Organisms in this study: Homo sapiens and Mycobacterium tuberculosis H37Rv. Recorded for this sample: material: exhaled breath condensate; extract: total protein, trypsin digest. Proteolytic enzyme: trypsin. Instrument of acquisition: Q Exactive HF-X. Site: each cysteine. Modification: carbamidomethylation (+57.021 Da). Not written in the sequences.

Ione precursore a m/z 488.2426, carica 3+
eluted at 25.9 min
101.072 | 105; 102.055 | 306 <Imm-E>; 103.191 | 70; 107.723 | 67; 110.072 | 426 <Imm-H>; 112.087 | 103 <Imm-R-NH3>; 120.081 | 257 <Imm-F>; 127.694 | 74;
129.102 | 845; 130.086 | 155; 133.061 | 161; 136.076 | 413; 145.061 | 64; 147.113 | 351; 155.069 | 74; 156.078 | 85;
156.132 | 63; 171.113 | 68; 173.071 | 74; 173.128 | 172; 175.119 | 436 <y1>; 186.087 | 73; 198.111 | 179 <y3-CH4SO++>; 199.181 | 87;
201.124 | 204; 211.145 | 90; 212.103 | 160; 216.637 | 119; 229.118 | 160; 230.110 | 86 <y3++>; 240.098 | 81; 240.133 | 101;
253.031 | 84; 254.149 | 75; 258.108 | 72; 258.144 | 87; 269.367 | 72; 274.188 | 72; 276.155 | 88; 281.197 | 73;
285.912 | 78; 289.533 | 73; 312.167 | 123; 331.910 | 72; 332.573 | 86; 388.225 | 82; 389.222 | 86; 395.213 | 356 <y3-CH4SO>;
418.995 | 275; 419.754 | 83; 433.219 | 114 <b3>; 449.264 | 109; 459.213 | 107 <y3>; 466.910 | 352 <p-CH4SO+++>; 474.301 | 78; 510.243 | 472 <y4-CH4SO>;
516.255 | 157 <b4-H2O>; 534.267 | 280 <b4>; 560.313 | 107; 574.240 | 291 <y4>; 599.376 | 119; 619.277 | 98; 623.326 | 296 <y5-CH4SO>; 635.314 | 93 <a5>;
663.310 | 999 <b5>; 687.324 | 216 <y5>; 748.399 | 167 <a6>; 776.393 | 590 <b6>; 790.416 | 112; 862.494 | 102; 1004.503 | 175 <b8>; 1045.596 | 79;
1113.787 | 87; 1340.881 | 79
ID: RFETELLDHM[+15.9949]R
Confidence: 99%
PTMs: oxidation on M10
Calculated mass: 1461.7034 Da
Error: +1.7 ppm
Matched intensity: 50%
Bonds covered: 7 of 10
Protein match: ATP synthase subunit alpha (atpA, P9WPU7)
Residues: 466-476
Taxon: Mycobacterium tuberculosis
Order not shown by the fragments: R1-E3, H9-M10